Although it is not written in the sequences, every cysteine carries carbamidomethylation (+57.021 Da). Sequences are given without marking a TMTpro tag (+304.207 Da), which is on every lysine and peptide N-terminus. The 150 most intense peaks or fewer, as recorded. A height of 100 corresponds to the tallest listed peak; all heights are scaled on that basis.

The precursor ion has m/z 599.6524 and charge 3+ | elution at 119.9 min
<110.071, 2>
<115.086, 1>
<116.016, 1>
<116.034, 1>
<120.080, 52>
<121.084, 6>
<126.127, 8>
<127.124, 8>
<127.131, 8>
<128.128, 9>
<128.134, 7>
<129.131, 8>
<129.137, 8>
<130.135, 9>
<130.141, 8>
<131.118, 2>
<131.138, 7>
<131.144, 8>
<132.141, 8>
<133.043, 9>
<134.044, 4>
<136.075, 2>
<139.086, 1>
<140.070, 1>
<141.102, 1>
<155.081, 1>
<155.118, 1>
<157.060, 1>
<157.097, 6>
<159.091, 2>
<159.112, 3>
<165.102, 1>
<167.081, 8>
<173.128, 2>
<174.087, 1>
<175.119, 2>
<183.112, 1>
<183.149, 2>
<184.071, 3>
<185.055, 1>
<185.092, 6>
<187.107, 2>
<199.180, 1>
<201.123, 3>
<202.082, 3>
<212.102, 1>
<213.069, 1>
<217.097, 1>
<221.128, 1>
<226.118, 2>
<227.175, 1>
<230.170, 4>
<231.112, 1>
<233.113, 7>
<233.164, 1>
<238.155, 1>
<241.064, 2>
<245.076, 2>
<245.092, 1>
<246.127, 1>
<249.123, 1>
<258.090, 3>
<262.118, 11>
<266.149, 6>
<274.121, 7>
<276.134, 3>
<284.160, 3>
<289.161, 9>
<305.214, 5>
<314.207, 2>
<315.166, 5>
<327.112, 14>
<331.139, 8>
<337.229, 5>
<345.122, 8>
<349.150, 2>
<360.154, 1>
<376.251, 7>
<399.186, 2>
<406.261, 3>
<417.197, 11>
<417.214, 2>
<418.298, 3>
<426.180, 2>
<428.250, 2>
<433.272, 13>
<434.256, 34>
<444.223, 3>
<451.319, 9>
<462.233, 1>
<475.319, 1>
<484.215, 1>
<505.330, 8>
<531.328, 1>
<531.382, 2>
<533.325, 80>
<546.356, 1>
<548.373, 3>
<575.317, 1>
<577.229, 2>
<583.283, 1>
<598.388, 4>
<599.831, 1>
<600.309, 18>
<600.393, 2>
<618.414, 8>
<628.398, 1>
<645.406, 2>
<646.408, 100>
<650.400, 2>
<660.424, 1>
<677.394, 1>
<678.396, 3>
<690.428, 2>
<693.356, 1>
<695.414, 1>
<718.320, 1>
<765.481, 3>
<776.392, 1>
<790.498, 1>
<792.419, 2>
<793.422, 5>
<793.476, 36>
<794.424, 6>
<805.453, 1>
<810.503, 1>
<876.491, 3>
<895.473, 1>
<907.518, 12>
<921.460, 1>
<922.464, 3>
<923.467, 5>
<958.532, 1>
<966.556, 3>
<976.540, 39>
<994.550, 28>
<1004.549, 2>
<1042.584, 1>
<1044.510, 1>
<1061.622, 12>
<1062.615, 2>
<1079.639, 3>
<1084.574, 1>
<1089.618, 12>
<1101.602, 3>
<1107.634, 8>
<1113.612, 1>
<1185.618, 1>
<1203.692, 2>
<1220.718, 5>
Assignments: y2+ +VD 233.113, y4+ +PS 417.197, y5+ +C 577.229, b1+ +E 434.256, b2+ +V 533.325, b3+ +I 646.408, b4+ +F 793.476, b5+ +N 907.518, b6+ +S 994.550, b7+ +L 1107.634, b8+ +L 1220.718, y1-H2O+ 116.034, y4-H2O+ 399.186, b3-H2O+ 628.398, b6-H2O+ 976.540, b7-H2O+ 1089.618, b8-NH3+ 1203.692, a1+ 406.261, a2+ 505.330, a3+ 618.414, a4+ 765.481, a6+ 966.556, a7+ 1079.639, internal PS-CO 157.097, internal SV-CO 159.112, internal PS-H2O 167.081, internal SL-CO 173.128, internal NS-CO 174.087, internal SL-H2O 183.112, internal NS-H2O 184.071, internal PS 185.092, internal SV 187.107, internal LL-CO 199.180, internal SL 201.123, internal NS 202.082, internal LL 227.175, internal LC-CO 246.127, internal CP 258.090, internal FN 262.118, internal PSV-H2O 266.149, internal LC 274.121, internal PSV 284.160, internal SLL 314.207, internal NSL 315.166, internal CPS-H2O 327.112, internal FNS-H2O 331.139, internal CPS 345.122, internal FNS 349.150, internal NSLL 428.250, internal IFNS 462.233, imm(F) 120.080, imm(C(cam)) 133.043, intact tag 305.214, reporter 126.127, reporter 127.124, reporter 127.131, reporter 128.128, reporter 128.134, reporter 129.131, reporter 129.137, reporter 130.135, reporter 130.141, reporter 131.138, reporter 131.144, reporter 132.141, imm(F) iso1 121.084
ID: EVIFNSLLCPSVD
Reliability: 99%
Elemental formula: C74[13C]7H130N16[15N]2O25S | Bonds covered: 10 of 12 | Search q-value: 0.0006 | From protein: Alpha-2-macroglobulin (A2M, Q7SIH1) | Specificity: one end was not made by the enzyme

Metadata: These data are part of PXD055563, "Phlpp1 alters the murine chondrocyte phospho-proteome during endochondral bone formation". Species: Mus musculus. Experimental condition: material: chondrocytes; extract: total protein (unenriched); fraction: 11. Proteolysis: trypsin. These spectra were measured on Orbitrap Fusion Lumos.